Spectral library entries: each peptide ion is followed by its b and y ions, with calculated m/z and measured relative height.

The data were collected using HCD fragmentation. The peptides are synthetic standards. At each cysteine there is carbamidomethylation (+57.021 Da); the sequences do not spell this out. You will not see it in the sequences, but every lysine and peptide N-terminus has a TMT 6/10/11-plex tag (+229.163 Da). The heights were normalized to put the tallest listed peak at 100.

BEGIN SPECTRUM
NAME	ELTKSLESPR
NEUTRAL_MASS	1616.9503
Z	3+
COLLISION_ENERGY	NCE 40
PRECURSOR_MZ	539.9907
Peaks
175.119 ... 44 <y(1)>
272.172 ... 25 <y(2)>
359.213 ... 90 <b(1)>
465.805 ... 23 <b(4)++>
472.297 ... 17 <b(2)>
488.246 ... 8 <y(4)>
509.321 ... 46 <b(5)++>
523.314 ... 6 <y(7)++>
565.863 ... 35 <b(6)++>
573.345 ... 12 <b(3)>
573.838 ... 13 <y(8)++>
601.330 ... 8 <y(5)>
630.384 ... 100 <b(7)++>
673.900 ... 27 <b(8)++>
688.362 ... 17 <y(6)>
722.427 ... 22 <b(9)++>
1045.620 ... 2 <y(7)>
1146.668 ... 4 <y(8)>
END SPECTRUM

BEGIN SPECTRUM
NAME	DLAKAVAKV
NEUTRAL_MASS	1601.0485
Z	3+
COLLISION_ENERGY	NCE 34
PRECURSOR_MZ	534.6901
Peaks
118.086 ... 1 <y(1)>
345.197 ... 100 <b(1)>
443.792 ... 59 <b(4)++>
458.281 ... 34 <b(2)>
475.344 ... 29 <y(2)>
479.310 ... 78 <b(5)++>
528.845 ... 91 <b(6)++>
537.376 ... 31 <y(6)++>
546.381 ... 68 <y(3)>
564.363 ... 38 <b(7)++>
572.895 ... 51 <y(7)++>
629.437 ... 77 <y(8)++>
645.450 ... 26 <y(4)>
716.487 ... 30 <y(5)>
957.613 ... 4 <b(5)>
1056.682 ... 4 <b(6)>
1127.719 ... 3 <b(7)>
END SPECTRUM

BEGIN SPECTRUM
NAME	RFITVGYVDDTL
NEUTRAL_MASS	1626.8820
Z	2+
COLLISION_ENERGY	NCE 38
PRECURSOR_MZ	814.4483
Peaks
132.102 ... 7 <y(1)>
233.150 ... 22 <y(2)>
386.271 ... 9 <b(1)>
452.284 ... 42 <b(6)++>
533.340 ... 8 <b(2)>
533.816 ... 53 <b(7)++>
583.350 ... 18 <b(8)++>
640.864 ... 69 <b(9)++>
646.424 ... 6 <b(3)>
698.377 ... 100 <b(10)++>
747.471 ... 7 <b(4)>
748.901 ... 6 <b(11)++>
846.540 ... 6 <b(5)>
903.561 ... 27 <b(6)>
1066.625 ... 21 <b(7)>
1165.693 ... 4 <b(8)>
1280.720 ... 9 <b(9)>
1395.747 ... 10 <b(10)>
END SPECTRUM

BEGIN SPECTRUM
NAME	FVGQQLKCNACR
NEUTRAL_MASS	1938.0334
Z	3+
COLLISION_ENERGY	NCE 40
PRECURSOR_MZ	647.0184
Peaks
175.119 ... 64 <y(1)>
335.150 ... 13 <y(2)>
377.239 ... 100 <b(1)>
406.187 ... 16 <y(3)>
476.307 ... 55 <b(2)>
519.263 ... 6 <y(6)++>
520.230 ... 17 <y(4)>
533.328 ... 47 <b(3)>
575.805 ... 8 <y(7)++>
630.397 ... 30 <b(7)++>
639.834 ... 7 <y(8)++>
661.387 ... 47 <b(4)>
680.260 ... 31 <y(5)>
703.863 ... 6 <y(9)++>
710.413 ... 8 <b(8)++>
732.374 ... 32 <y(10)++>
767.434 ... 22 <b(9)++>
781.908 ... 32 <y(11)++>
789.446 ... 46 <b(5)>
802.953 ... 8 <b(10)++>
882.968 ... 21 <b(11)++>
902.530 ... 21 <b(6)>
1037.518 ... 16 <y(6)>
1150.602 ... 12 <y(7)>
1278.661 ... 8 <y(8)>
1406.719 ... 14 <y(9)>
1463.741 ... 12 <y(10)>
1562.809 ... 4 <y(11)>
END SPECTRUM

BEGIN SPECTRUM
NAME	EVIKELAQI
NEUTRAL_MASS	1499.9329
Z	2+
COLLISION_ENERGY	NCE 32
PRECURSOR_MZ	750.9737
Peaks
260.160 ... 5 <y(2)>
359.213 ... 16 <b(1)>
458.281 ... 11 <b(2)>
464.815 ... 7 <b(4)++>
529.337 ... 34 <b(5)++>
571.365 ... 10 <b(3)>
571.871 ... 8 <y(8)++>
585.879 ... 51 <b(6)++>
621.397 ... 73 <b(7)++>
685.426 ... 100 <b(8)++>
928.623 ... 2 <b(4)>
930.582 ... 7 <y(6)>
1043.666 ... 5 <y(7)>
1057.666 ... 3 <b(5)>
1142.735 ... 7 <y(8)>
1170.750 ... 3 <b(6)>
1241.787 ... 5 <b(7)>
END SPECTRUM

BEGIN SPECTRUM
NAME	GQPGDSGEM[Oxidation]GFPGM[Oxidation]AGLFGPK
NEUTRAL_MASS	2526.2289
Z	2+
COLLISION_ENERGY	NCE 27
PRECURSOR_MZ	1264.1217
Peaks
287.192 ... 6 <b(1)>
376.276 ... 6 <y(1)>
415.250 ... 66 <b(2)>
473.328 ... 37 <y(2)>
512.303 ... 2 <b(3)>
530.350 ... 71 <y(3)>
569.324 ... 2 <b(4)>
677.418 ... 29 <y(4)>
684.351 ... 100 <b(5)>
771.383 ... 8 <b(6)>
790.502 ... 6 <y(5)>
828.405 ... 2 <b(7)>
847.524 ... 16 <y(6)>
918.561 ... 10 <y(7)>
957.448 ... 12 <b(8)>
1057.000 ... 12 <y(19)++>
1104.483 ... 6 <b(9)>
1122.618 ... 2 <y(9)>
1161.504 ... 4 <b(10)>
1219.671 ... 35 <y(10)>
1308.573 ... 28 <b(11)>
1423.760 ... 4 <y(12)>
1843.892 ... 3 <y(16)>
END SPECTRUM

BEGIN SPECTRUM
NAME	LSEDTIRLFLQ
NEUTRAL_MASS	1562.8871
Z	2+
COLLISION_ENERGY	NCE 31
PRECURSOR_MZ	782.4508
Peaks
147.076 ... 18 <y(1)>
260.160 ... 18 <y(2)>
343.254 ... 45 <b(1)>
407.229 ... 2 <y(3)>
430.286 ... 10 <b(2)>
522.798 ... 35 <b(7)++>
559.329 ... 18 <b(3)>
579.340 ... 12 <b(8)++>
652.874 ... 51 <b(9)++>
674.356 ... 96 <b(4)>
676.414 ... 7 <y(5)>
709.416 ... 100 <b(10)++>
775.404 ... 36 <b(5)>
789.498 ... 10 <y(6)>
888.488 ... 15 <b(6)>
890.546 ... 99 <y(7)>
1005.573 ... 23 <y(8)>
1044.589 ... 3 <b(7)>
1134.615 ... 12 <y(9)>
1221.647 ... 82 <y(10)>
1304.741 ... 7 <b(9)>
1417.825 ... 8 <b(10)>
END SPECTRUM

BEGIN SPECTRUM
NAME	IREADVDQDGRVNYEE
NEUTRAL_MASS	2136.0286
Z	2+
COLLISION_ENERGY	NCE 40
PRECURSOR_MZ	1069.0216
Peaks
343.254 ... 22 <b(1)>
499.355 ... 17 <b(2)>
628.398 ... 8 <b(3)>
636.325 ... 20 <b(9)++>
664.836 ... 11 <b(10)++>
699.435 ... 12 <b(4)>
742.886 ... 11 <b(11)++>
814.462 ... 86 <b(5)>
866.400 ... 100 <y(7)>
913.530 ... 8 <b(6)>
1028.557 ... 46 <b(7)>
1109.486 ... 32 <y(9)>
1271.643 ... 16 <b(9)>
1323.581 ... 11 <y(11)>
END SPECTRUM

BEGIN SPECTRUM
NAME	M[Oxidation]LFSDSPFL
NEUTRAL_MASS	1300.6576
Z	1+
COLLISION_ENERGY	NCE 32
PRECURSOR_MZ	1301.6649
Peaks
279.170 ... 10 <y(2)>
376.223 ... 42 <y(3)>
377.206 ... 67 <b(1)>
490.290 ... 43 <b(2)>
637.358 ... 43 <b(3)>
665.314 ... 2 <y(6)>
724.390 ... 17 <b(4)>
812.383 ... 3 <y(7)>
839.417 ... 100 <b(5)>
925.467 ... 4 <y(8)>
926.449 ... 54 <b(6)>
1023.502 ... 2 <b(7)>
1170.570 ... 9 <b(8)>
END SPECTRUM

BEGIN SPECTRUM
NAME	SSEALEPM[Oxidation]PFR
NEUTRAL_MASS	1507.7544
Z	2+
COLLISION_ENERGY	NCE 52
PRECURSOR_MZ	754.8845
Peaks
175.119 ... 68 <y(1)>
317.202 ... 30 <b(1)>
322.187 ... 4 <y(2)>
404.234 ... 23 <b(2)>
419.240 ... 20 <y(3)>
533.277 ... 100 <b(3)>
604.314 ... 83 <b(4)>
717.398 ... 24 <b(5)>
846.441 ... 9 <b(6)>
943.493 ... 1 <b(7)>
END SPECTRUM

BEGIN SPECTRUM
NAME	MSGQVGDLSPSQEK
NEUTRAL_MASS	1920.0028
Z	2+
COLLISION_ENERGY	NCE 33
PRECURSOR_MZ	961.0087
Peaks
361.211 ... 42 <b(1)>
376.276 ... 53 <y(1)>
448.243 ... 21 <b(2)>
505.264 ... 11 <b(3)>
633.323 ... 53 <b(4)>
732.391 ... 37 <b(5)>
789.413 ... 11 <b(6)>
817.462 ... 84 <y(5)>
904.440 ... 100 <b(7)>
1017.578 ... 63 <y(7)>
1104.556 ... 32 <b(9)>
1132.605 ... 5 <y(8)>
1189.626 ... 32 <y(9)>
1288.695 ... 11 <y(10)>
1560.807 ... 5 <y(13)>
END SPECTRUM

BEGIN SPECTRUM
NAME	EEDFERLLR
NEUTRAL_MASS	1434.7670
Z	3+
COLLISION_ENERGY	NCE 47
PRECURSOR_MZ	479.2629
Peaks
175.119 ... 100 <y(1)>
279.198 ... 8 <y(4)++>
288.203 ... 25 <y(2)>
343.719 ... 2 <y(5)++>
359.213 ... 55 <b(1)>
401.287 ... 29 <y(3)>
417.253 ... 12 <y(6)++>
474.767 ... 1 <y(7)++>
488.255 ... 41 <b(2)>
539.288 ... 1 <y(8)++>
603.282 ... 93 <b(3)>
750.351 ... 8 <b(4)>
879.393 ... 6 <b(5)>
END SPECTRUM

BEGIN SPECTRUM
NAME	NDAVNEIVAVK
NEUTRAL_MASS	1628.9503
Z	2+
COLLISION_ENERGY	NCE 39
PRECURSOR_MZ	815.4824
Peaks
344.213 ... 19 <b(1)>
376.276 ... 77 <y(1)>
459.240 ... 100 <b(2)>
475.344 ... 42 <y(2)>
530.277 ... 60 <b(3)>
546.381 ... 59 <y(3)>
629.346 ... 42 <b(4)>
645.450 ... 37 <y(4)>
743.389 ... 28 <b(5)>
758.534 ... 18 <y(5)>
872.431 ... 67 <b(6)>
887.576 ... 7 <y(6)>
985.515 ... 41 <b(7)>
1001.619 ... 18 <y(7)>
1084.584 ... 27 <b(8)>
1100.688 ... 6 <y(8)>
1155.621 ... 20 <b(9)>
1171.725 ... 9 <y(9)>
1254.689 ... 8 <b(10)>
1286.752 ... 3 <y(10)>
END SPECTRUM

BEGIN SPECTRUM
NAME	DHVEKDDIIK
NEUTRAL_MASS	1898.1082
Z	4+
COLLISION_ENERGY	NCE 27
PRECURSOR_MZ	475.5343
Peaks
241.632 ... 6 <b(2)++>
245.184 ... 3 <y(2)++>
291.166 ... 7 <b(3)++>
345.197 ... 3 <b(1)>
355.687 ... 8 <b(4)++>
356.547 ... 10 <b(5)+++>
376.276 ... 47 <y(1)>
394.889 ... 18 <b(6)+++>
433.231 ... 100 <b(7)+++>
470.926 ... 27 <b(8)+++>
473.294 ... 3 <y(8)+++>
482.256 ... 25 <b(2)>
489.360 ... 44 <y(2)>
508.621 ... 4 <b(9)+++>
518.980 ... 3 <y(9)+++>
595.381 ... 12 <y(6)++>
602.444 ... 8 <y(3)>
649.343 ... 25 <b(7)++>
659.903 ... 17 <y(7)++>
705.885 ... 18 <b(8)++>
709.437 ... 4 <y(8)++>
717.471 ... 5 <y(4)>
832.498 ... 4 <y(5)>
END SPECTRUM